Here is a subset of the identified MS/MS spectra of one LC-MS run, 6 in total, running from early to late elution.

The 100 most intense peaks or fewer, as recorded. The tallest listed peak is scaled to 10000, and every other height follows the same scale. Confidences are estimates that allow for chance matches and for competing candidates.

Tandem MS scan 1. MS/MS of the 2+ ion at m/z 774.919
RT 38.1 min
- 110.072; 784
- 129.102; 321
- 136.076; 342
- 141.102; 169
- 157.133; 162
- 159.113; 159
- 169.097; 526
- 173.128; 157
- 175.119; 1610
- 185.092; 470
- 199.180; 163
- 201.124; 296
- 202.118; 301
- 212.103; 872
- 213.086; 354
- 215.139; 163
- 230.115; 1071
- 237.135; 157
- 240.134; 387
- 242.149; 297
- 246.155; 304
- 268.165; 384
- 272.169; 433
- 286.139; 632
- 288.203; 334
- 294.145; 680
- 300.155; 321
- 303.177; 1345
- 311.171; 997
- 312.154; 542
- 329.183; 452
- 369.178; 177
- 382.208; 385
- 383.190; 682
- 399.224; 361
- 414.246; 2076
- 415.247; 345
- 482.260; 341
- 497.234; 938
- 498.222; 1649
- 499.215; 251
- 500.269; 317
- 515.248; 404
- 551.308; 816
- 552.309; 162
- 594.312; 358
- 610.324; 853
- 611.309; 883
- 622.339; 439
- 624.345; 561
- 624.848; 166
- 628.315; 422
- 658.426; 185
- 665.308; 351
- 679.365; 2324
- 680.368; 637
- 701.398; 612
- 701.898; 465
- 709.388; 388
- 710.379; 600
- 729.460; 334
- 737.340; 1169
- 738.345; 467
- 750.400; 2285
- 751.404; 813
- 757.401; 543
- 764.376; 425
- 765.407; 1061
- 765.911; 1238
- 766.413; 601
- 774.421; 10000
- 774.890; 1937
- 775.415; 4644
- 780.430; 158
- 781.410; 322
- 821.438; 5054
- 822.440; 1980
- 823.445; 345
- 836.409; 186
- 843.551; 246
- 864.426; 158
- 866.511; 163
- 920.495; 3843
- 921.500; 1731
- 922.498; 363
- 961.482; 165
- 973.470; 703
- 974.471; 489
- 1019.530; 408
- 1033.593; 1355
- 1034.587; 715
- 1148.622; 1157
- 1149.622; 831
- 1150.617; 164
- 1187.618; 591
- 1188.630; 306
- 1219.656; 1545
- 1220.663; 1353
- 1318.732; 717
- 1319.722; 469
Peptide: QTVADLVAAGAHPAAR as its M+1 isotope (prob. 99%)
Explained peaks:
175.119,y1
246.155,y2
414.246,y4
551.308,y5
622.339,y6
679.365,y7
750.400,y8
821.438,y9
920.495,y10
1033.593,y11
1148.622,y12
1219.656,y13
610.324,y13^2
1318.732,y14
710.379,y15^2
230.115,b2
329.183,b3
515.248,b5
212.103,b2-18
213.086,b2-17
311.171,b3-18
312.154,b3-17
382.208,b4-18
383.190,b4-17
497.234,b5-18
498.222,b5-17
611.309,b6-17
709.388,b7-18
780.430,b8-18
781.410,b8-17
202.118,a2
765.407,p-18^2
765.911,p-17^2
774.421,p^2
141.102,int(PA-28)
169.097,int(PA)
173.128,int(TV-28)
201.124,int(TV)
240.134,int(PAA)
242.149,int(VAA)
286.139,int(VAD)
300.155,int(ADL)
399.224,int(VADL)
110.072,Imm-H
415.247,y4 13C
552.309,y5 13C
680.368,y7 13C
751.404,y8 13C
766.413,p-17^2 13C
822.440,y9 13C
823.445,y9 13C2
921.500,y10 13C
922.498,y10 13C2
1149.622,y12 13C
1150.617,y12 13C2
1220.663,y13 13C

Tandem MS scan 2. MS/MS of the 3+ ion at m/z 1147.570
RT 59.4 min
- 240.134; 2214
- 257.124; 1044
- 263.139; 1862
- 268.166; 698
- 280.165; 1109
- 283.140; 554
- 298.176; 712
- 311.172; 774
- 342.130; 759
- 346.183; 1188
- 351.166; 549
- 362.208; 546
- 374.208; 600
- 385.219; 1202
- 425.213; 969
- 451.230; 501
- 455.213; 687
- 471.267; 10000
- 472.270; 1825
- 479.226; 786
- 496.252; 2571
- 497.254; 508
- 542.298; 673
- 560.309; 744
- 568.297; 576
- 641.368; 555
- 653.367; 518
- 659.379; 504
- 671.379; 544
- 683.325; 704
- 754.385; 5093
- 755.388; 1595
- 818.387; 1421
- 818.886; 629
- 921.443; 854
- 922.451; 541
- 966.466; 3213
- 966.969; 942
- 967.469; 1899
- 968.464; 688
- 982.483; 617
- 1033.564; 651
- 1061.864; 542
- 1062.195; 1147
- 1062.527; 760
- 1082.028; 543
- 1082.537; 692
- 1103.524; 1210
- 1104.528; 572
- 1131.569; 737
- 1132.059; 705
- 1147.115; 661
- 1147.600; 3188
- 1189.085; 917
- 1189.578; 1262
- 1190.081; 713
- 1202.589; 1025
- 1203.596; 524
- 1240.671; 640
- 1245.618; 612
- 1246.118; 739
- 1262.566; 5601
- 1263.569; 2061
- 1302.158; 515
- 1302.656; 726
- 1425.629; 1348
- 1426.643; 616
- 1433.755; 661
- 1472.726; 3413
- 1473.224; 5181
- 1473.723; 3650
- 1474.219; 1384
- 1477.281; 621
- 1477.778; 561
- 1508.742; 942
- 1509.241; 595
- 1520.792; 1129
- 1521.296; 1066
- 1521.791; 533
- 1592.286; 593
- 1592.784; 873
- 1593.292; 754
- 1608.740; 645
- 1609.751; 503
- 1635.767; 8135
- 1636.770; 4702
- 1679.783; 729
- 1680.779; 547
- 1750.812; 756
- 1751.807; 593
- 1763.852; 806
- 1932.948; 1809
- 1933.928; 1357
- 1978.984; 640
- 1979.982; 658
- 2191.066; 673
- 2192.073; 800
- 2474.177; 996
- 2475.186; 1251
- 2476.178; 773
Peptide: AGQPAAPEDLIDVDALLAAYQDVHPDPADPAQR as its M+1 isotope (prob. 99%)
Explained peaks:
471.267,y4
754.385,y7
966.466,y9
1103.524,y10
1202.589,y11
1608.740,y14
1679.783,y15
1750.812,y16
1082.028,y20^2
1131.569,y21^2
1189.085,y22^2
1245.618,y23^2
1302.158,y24^2
1472.726,y27^2
1592.286,y30^2
1061.864,y30^3
257.124,b3
425.213,b5
496.252,b6
479.226,b6-17
240.134,int(PAA)
283.140,int(GQP)
342.130,int(PED)
455.213,int(PEDL)
568.297,int(PEDLI)
683.325,int(PEDLID)
472.270,y4 13C
497.254,b6 13C
755.388,y7 13C
967.469,y9 13C
968.464,y9 13C2
1062.195,y30^3 13C
1062.527,y30^3 13C2
1082.537,y20^2 13C
1104.528,y10 13C
1189.578,y22^2 13C
1190.081,y22^2 13C2
1203.596,y11 13C
1246.118,y23^2 13C
1302.656,y24^2 13C
1473.224,y27^2 13C
1473.723,y27^2 13C2
1474.219,y27^2 13C3
1592.784,y30^2 13C
1593.292,y30^2 13C2
1609.751,y14 13C
1680.779,y15 13C
1751.807,y16 13C

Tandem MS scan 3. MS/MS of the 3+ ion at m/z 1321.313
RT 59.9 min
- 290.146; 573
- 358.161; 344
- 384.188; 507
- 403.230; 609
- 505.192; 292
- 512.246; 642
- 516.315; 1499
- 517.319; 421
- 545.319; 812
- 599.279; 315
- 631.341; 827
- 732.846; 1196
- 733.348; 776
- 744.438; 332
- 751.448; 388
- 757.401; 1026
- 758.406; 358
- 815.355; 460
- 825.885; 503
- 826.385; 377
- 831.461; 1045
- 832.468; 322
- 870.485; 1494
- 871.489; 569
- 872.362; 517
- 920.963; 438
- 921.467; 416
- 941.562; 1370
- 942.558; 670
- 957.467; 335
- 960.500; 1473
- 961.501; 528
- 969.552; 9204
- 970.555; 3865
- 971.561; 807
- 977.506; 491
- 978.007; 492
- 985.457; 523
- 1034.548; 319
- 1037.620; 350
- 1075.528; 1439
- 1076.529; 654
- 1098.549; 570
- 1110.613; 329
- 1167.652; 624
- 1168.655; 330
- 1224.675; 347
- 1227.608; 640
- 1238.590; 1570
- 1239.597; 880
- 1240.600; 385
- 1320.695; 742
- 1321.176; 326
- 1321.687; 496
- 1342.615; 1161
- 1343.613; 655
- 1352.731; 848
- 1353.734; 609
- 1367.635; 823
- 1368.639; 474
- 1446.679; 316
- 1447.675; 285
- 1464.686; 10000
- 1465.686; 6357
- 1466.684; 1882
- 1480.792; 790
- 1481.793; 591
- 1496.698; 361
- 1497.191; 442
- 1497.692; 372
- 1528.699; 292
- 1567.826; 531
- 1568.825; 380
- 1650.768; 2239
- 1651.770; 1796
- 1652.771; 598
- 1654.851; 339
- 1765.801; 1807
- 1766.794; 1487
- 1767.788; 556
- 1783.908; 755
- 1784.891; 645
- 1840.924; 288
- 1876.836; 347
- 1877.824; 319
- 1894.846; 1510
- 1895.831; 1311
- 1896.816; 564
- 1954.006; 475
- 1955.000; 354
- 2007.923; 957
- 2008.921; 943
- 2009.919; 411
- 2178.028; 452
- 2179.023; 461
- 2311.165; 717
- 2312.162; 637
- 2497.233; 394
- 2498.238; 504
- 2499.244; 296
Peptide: AFGIRPDLVPTGQQSSEGLLEDWPEYDESLDLLDR as its M+1 isotope (prob. 99%)
Explained peaks:
290.146,y2
403.230,y3
516.315,y4
631.341,y5
831.461,y7
960.500,y8
1075.528,y9
1238.590,y10
1367.635,y11
1464.686,y12
732.846,y12^2
1650.768,y13
825.885,y13^2
1765.801,y14
1894.846,y15
2007.923,y16
2178.028,y18
1496.698,y26^2
545.319,b5
757.401,b7
870.485,b8
969.552,b9
1167.652,b11
1224.675,b12
1352.731,b13
1480.792,b14
1567.826,b15
1654.851,b16
1783.908,b17
1840.924,b18
920.963,b18^2
1954.006,b19
977.506,b19^2
2311.165,b22
2497.233,b23
1446.679,y12-18
1876.836,y15-18
941.562,a9
358.161,int(LED)
384.188,int(PTGQ)
505.192,int(PEYD)
512.246,int(PTGQQ)
599.279,int(PTGQQS)
517.319,y4 13C
733.348,y12^2 13C
758.406,b7 13C
826.385,y13^2 13C
832.468,y7 13C
871.489,b8 13C
921.467,b18^2 13C
942.558,a9 13C
961.501,y8 13C
970.555,b9 13C
971.561,b9 13C2
978.007,b19^2 13C
1076.529,y9 13C
1168.655,b11 13C
1239.597,y10 13C
1240.600,y10 13C2
1353.734,b13 13C
1368.639,y11 13C
1447.675,y12-18 13C
1465.686,y12 13C
1466.684,y12 13C2
1481.793,b14 13C
1497.191,y26^2 13C
1497.692,y26^2 13C2
1568.825,b15 13C
1651.770,y13 13C
1652.771,y13 13C2
1766.794,y14 13C
1767.788,y14 13C2
1877.824,y15-18 13C
1955.000,b19 13C
2008.921,y16 13C
2009.919,y16 13C2
2179.023,y18 13C
2312.162,b22 13C
2498.238,b23 13C
2499.244,b23 13C2

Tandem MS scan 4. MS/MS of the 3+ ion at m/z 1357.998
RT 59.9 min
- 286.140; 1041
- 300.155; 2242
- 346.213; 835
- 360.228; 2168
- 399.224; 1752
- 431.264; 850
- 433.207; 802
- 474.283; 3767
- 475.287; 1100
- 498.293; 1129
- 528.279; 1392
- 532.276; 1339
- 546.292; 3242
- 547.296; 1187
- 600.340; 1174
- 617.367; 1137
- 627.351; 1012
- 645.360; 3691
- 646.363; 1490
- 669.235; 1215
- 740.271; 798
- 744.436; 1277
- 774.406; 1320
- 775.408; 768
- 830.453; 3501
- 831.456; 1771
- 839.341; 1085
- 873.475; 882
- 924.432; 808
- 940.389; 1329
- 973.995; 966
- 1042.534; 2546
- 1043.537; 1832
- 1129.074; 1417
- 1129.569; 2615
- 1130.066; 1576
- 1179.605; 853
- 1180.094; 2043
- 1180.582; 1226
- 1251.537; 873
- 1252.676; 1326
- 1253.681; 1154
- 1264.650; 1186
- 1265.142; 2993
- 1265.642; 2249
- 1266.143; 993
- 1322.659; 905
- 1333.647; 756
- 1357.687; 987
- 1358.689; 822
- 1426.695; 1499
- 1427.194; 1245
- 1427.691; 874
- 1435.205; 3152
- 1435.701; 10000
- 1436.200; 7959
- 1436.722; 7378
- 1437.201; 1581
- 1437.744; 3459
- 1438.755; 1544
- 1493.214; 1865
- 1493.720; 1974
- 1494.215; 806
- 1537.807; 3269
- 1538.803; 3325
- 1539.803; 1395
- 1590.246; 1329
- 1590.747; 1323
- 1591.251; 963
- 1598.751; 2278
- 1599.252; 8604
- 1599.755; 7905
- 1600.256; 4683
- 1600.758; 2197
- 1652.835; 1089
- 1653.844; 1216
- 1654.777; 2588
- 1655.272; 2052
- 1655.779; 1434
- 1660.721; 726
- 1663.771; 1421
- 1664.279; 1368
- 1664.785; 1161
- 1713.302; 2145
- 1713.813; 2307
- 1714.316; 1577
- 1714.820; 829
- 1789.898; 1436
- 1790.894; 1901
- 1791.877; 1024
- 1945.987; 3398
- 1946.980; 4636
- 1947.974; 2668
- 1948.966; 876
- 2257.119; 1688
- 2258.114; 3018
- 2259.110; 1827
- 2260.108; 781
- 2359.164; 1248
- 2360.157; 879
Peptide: FVLADVVEPDDPEDAVTPVDGVHDTPSPLPDQLDWLR as its M+3 isotope (prob. 98%)
Explained peaks:
474.283,y3
830.453,y6
1042.534,y8
1252.676,y10
1537.807,y13
1652.835,y14
1789.898,y15
1945.987,y17
2257.119,y20
1129.074,y20^2
1179.605,y21^2
1264.650,y23^2
1435.205,y26^2
1598.751,y29^2
360.228,b3
431.264,b4
546.292,b5
645.360,b6
744.436,b7
873.475,b8
1426.695,b13
1322.659,y11-17
1590.246,y29-17^2
1654.777,y30-17^2
528.279,b5-18
627.351,b6-18
617.367,a6
286.140,int(ADV)
300.155,int(LAD)
399.224,int(VLAD)
669.235,int(PDDPED)
475.287,y3 13C
547.296,b5 13C
646.363,b6 13C
831.456,y6 13C
1043.537,y8 13C
1129.569,y20^2 13C
1130.066,y20^2 13C2
1253.681,y10 13C
1265.142,y23^2 13C
1265.642,y23^2 13C2
1266.143,y23^2 13C3
1427.691,b13 13C
1435.701,y26^2 13C
1436.200,y26^2 13C2
1538.803,y13 13C
1539.803,y13 13C2
1590.747,y29-17^2 13C
1591.251,y29-17^2 13C2
1599.252,y29^2 13C
1599.755,y29^2 13C2
1600.256,y29^2 13C3
1653.844,y14 13C
1655.272,y30-17^2 13C
1655.779,y30-17^2 13C2
1790.894,y15 13C
1946.980,y17 13C
1947.974,y17 13C2
1948.966,y17 13C3
2258.114,y20 13C
2259.110,y20 13C2
2260.108,y20 13C3

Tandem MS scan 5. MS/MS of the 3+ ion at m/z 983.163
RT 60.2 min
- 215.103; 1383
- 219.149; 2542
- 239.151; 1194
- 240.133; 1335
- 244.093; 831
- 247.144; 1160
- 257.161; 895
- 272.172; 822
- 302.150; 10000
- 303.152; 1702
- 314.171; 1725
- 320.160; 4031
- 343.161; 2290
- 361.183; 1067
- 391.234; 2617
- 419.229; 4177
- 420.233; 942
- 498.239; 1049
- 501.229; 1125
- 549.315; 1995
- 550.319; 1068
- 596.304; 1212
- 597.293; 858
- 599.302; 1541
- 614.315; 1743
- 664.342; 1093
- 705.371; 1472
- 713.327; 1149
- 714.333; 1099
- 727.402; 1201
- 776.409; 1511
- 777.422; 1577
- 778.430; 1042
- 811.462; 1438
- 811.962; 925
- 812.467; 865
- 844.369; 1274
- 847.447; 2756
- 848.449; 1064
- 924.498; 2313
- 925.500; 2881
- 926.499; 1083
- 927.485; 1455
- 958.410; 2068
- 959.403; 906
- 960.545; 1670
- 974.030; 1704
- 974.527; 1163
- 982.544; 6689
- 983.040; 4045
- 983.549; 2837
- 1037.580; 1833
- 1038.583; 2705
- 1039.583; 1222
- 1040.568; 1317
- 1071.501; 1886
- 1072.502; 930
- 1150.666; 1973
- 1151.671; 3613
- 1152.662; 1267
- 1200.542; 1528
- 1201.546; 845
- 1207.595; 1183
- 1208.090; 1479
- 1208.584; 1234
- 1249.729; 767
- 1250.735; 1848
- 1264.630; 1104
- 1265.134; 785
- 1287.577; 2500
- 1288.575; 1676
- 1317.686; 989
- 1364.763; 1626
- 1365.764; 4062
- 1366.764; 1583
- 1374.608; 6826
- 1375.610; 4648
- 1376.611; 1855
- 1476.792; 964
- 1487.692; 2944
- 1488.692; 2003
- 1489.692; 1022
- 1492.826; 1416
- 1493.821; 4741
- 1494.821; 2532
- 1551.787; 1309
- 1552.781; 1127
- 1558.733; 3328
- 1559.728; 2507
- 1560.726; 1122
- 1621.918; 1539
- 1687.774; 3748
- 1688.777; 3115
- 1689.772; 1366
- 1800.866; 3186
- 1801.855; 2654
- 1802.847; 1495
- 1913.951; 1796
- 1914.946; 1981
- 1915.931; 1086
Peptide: ATFVIGTDQVIIEAISSELNMNTHADR as its M+2 isotope (prob. 99%)
Explained peaks:
361.183,y3
498.239,y4
713.327,y6
844.369,y7
958.410,y8
1071.501,y9
1200.542,y10
1287.577,y11
1374.608,y12
1487.692,y13
1558.733,y14
1687.774,y15
1800.866,y16
1913.951,y17
1207.595,y22^2
320.160,b3
419.229,b4
302.150,b3-18
391.234,a4
314.171,int(IEA)
343.161,int(DQV)
303.152,b3-18 13C
420.233,b4 13C
714.333,y6 13C
1072.502,y9 13C
1201.546,y10 13C
1208.090,y22^2 13C
1208.584,y22^2 13C2
1288.575,y11 13C
1375.610,y12 13C
1376.611,y12 13C2
1488.692,y13 13C
1489.692,y13 13C2
1559.728,y14 13C
1560.726,y14 13C2
1688.777,y15 13C
1689.772,y15 13C2
1801.855,y16 13C
1802.847,y16 13C2
1914.946,y17 13C

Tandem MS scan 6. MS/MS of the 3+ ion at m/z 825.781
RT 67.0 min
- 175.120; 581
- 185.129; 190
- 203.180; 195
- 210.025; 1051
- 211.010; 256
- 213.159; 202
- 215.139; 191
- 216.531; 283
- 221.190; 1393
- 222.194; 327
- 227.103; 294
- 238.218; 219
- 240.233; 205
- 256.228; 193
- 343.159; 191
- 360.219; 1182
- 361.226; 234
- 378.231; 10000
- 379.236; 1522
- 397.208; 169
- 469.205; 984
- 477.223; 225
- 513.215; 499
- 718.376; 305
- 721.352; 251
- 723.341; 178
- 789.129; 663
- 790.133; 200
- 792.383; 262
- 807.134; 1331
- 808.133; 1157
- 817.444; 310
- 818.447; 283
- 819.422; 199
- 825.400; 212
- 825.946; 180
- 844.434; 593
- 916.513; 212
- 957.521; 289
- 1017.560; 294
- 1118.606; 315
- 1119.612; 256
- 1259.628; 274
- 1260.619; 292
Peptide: RMVESLQISAQLTTVVEVDVTR as its M+1 isotope (prob. 90%)
Explained peaks:
175.120,y1
718.376,y6
817.444,y7
916.513,y8
1017.560,y9
1118.606,y10
844.434,b7
957.521,b8
818.447,y7 13C
1119.612,y10 13C

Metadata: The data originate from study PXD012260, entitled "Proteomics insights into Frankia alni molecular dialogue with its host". Organism: Frankia alni ACN14a. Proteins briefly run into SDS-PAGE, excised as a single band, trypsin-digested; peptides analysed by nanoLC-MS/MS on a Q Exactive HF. The sample: strain: ACN14a. The protein sample was treated with trypsin for digestion.